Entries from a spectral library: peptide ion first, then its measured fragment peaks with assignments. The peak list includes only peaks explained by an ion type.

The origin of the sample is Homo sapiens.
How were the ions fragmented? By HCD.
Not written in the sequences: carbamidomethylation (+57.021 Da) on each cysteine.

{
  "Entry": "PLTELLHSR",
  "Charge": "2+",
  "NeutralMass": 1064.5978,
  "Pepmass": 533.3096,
  "peak_list": [[968.562,18,"y8"],[855.474,100,"y7"],[838.449,7,"y7-NH3"],[754.425,23,"y6"],[625.383,28,"y5"],[524.306,14,"precursor-H2O^2+"],[512.297,26,"y4"],[441.237,7,"b4"],[428.243,10,"y7^2+"],[423.226,4,"b4-H2O"],[419.236,4,"y7-H2O^2+"],[399.212,18,"y3"],[312.194,7,"b3"],[294.184,7,"b3-H2O"],[262.153,11,"y2"],[231.099,4,"int(TE)"],[215.140,7,"int(LT)"],[211.146,28,"b2"],[197.130,9,"int(LT-H2O)"],[183.151,74,"a2"],[175.120,26,"y1"],[110.072,18,"immonium H"]]
}
Estimated confidence: 0.99

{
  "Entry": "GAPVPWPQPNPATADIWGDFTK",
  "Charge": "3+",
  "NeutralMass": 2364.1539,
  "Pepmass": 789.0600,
  "peak_list": [[1321.645,8,"y12"],[1153.551,17,"y10"],[1052.501,6,"y9"],[981.479,10,"y8"],[866.451,7,"y7"],[753.360,39,"y6"],[720.344,20,"int(PWPQPN)"],[608.321,10,"b6"],[567.279,100,"y5"],[549.270,6,"y5-H2O"],[509.256,18,"int(PWPQ)"],[480.259,5,"int(PVPW)"],[456.209,6,"int(PATAD)"],[437.217,20,"int(PQPN)"],[422.240,6,"b5"],[412.200,18,"int(WPQ)"],[395.231,31,"y3"],[325.188,27,"b4"],[297.193,30,"a4"],[294.184,5,"int(PVP)"],[288.120,6,"int(TAD)"],[284.140,50,"y5^2+"],[270.145,4,"int(PAT)"],[252.135,6,"int(PAT-H2O)"],[248.162,25,"y2"],[230.151,5,"y2-H2O"],[226.119,96,"b3"],[212.103,21,"int(PN)"],[197.129,11,"int(PV)"],[169.134,84,"int(PV-CO)"],[169.097,7,"int(AP)"],[159.092,11,"immonium W"],[147.113,10,"y1"],[141.102,6,"int(AP-CO)"],[130.087,4,"y1-NH3"],[129.103,11,"y1-H2O"],[120.081,57,"immonium F"]]
}
Estimated confidence: 0.99